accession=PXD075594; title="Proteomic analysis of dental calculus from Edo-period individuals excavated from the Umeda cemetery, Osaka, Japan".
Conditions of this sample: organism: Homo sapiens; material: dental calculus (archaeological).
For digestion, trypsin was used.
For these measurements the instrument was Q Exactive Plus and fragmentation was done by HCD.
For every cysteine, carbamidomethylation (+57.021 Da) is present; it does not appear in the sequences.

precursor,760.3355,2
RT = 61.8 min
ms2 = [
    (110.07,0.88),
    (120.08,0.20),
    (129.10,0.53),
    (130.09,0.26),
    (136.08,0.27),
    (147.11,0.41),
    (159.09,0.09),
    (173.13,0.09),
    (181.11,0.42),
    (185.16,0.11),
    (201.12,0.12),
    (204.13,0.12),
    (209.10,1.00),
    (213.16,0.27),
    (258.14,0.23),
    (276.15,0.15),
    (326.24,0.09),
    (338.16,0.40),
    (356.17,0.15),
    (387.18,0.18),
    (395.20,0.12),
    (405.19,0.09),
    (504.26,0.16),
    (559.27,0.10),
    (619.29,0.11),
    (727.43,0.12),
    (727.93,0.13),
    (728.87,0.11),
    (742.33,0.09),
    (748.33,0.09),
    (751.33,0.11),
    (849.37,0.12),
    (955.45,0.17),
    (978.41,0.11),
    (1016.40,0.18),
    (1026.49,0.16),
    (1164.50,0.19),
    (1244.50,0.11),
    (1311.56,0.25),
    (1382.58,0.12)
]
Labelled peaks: 147.11 y1 | 276.15 y2 | 405.19 y3 | 504.26 y4 | 619.29 y5 | 748.33 y6 | 849.37 y7 | 978.41 y8 | 1164.50 y9 | 1311.56 y10 | 209.10 b2 | 356.17 b3 | 1016.40 b8 | 1244.50 b10 | 129.10 y1-H2O | 130.09 y1-NH3 | 258.14 y2-H2O | 387.18 y3-H2O | 338.16 b3-H2O | 181.11 a2 | 751.33 prec-H2O++ | 110.07 imm(H) | 120.08 imm(F) | 159.09 imm(W)
Likeliest peptide: HAFWETQ[+0.9840]DVEEK (secure, 99%)
Calculated monoisotopic mass: 1518.6627 Da; Precursor error: -4.1 ppm; Explained intensity: 75%; Order not shown by the fragments: H1-A2